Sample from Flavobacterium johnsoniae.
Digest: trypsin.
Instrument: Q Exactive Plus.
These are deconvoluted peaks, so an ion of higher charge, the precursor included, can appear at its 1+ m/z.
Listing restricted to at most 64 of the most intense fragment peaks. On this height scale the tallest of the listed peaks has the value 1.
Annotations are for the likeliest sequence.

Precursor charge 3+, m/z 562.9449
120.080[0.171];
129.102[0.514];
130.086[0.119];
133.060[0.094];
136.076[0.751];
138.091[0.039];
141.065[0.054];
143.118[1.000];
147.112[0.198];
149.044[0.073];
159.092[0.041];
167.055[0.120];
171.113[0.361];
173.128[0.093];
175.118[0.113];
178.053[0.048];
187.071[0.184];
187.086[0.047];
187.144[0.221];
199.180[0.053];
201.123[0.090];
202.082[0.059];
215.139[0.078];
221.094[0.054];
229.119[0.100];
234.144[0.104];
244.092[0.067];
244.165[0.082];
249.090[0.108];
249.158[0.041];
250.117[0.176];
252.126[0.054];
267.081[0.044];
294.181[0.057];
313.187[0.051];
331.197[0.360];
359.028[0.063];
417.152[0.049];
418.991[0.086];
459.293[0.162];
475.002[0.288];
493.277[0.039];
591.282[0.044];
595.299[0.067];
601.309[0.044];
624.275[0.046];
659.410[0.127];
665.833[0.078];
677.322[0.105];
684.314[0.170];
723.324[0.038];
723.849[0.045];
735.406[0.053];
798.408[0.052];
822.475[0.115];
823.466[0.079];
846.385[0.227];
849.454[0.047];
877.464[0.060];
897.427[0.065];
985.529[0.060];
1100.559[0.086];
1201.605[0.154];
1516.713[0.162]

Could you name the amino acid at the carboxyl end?
K, lysine.

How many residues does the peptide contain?
15 residues long.

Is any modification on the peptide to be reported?
No, there is none to report.

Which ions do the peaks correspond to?
147.112: y(1) +K, 234.144: y(2) +S, 331.197: y(3) +P, 459.293: y(4) +K, 659.410: y(6) +SI, 822.475: y(7) +Y, 985.529: y(8) +Y, 493.277: y(8)++, 1100.559: y(9) +D, 1201.605: y(10) +T, 601.309: y(10)++, 665.833: y(11)++ +E, 1516.713: y(13) +AD, 171.113: b(2) +AV, 129.102: y(1)-H2O, 130.086: y(1)-NH3, 313.187: y(3)-H2O, 143.118: a(2), 173.128: int(SI-CO), 187.071: int(AD), 201.123: int(SI), 136.076: Y immonium

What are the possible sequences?
* AVADETDYYSIKPSK (confidence 0.99)